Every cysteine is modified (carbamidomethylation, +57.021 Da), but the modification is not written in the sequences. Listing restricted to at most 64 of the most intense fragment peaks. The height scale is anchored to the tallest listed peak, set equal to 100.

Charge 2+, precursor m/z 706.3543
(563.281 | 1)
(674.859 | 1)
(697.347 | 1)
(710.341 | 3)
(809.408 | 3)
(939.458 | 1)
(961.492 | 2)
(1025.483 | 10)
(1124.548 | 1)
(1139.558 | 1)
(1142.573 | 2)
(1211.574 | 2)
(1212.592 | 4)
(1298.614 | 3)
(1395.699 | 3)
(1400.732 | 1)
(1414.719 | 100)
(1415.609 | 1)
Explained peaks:
697.347 → precursor-H2O^2
710.341 → y5
809.408 → y6
1025.483 → y8
1124.548 → y9
1211.574 → y10
1298.614 → y11
First choice: ISSVSEVM(+15.99)K(+86.04)DSK
Estimated confidence: medium
Not ruled out: ISSVSEVM(+15.99)KDSK(+86.04) [very low]
The peaks do not settle the modification site.

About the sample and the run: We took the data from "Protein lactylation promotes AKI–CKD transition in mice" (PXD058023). The sample was taken from Mus musculus. Kidney tissue ground in liquid nitrogen and lysed in 8 M urea with deacetylase inhibitors (NAM, TSA). Proteins reduced with DTT, alkylated with iodoacetamide and digested with trypsin. Lactyl-lysine peptides enriched, analysed by LC-MS/MS on a timsTOF Pro. Protein cleavage by trypsin. MS instrument: timsTOF Pro. Fragment m/z values are singly charged equivalents where a charge could be assigned, and as recorded otherwise.